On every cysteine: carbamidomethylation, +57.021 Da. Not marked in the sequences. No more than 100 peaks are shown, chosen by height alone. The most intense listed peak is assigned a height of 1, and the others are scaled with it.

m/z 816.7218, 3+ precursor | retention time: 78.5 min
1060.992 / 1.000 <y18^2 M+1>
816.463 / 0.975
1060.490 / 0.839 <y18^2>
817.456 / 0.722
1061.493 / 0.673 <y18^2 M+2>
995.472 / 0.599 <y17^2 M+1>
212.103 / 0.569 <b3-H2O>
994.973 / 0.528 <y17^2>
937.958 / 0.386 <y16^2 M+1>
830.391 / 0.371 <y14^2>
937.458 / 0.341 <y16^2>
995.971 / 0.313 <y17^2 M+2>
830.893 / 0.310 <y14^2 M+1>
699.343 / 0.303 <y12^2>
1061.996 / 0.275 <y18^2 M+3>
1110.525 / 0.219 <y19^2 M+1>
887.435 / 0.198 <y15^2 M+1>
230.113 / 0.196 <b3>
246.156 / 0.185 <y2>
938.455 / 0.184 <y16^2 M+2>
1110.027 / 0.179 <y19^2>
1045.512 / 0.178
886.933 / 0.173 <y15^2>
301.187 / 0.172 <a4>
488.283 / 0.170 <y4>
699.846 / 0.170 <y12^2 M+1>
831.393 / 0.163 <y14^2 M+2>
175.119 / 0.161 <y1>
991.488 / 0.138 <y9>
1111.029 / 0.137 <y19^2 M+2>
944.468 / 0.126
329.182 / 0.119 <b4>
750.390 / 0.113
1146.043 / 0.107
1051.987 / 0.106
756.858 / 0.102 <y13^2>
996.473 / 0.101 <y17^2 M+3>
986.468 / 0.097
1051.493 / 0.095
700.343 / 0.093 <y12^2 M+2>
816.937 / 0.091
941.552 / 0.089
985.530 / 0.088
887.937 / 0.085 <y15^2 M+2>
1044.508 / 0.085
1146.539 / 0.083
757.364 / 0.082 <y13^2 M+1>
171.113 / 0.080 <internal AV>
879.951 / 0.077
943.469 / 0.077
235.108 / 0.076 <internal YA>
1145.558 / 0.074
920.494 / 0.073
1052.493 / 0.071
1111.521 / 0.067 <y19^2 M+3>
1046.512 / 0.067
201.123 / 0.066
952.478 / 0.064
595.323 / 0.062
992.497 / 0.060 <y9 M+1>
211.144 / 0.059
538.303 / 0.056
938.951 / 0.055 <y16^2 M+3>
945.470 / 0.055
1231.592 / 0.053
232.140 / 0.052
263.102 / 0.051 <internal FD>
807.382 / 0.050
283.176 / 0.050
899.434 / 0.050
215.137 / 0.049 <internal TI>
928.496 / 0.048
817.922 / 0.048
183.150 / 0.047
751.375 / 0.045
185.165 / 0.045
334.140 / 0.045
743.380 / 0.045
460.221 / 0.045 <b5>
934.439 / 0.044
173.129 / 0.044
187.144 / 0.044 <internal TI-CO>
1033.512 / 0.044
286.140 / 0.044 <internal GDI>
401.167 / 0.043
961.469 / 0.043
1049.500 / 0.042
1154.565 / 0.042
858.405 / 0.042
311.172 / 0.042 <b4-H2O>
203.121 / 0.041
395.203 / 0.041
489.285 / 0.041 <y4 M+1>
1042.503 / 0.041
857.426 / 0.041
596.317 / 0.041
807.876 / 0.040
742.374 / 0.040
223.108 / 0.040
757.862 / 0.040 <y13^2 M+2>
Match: GTAVMDTIFDSYRPYAGDIEAR
Match confidence: 99%
Mods: none; Formula: C107H162N28O36S; Mass error: +0.3 ppm; Share of listed intensity explained: 67%; Cleavages seen: 12 of 21; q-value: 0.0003; Source protein: PBipA, plastid GTPase BipA/TypA (PBipA, D7FV09); Location: 512-533; Organism: Ectocarpus siliculosus; Stretches of unproven order: G1-A3, S11-R13, P14-D18, I19-E20

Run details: The sample originates from Ectocarpus siliculosus. The proteins had been digested by trypsin. Fragmentation: HCD; instrument: Q Exactive HF-X.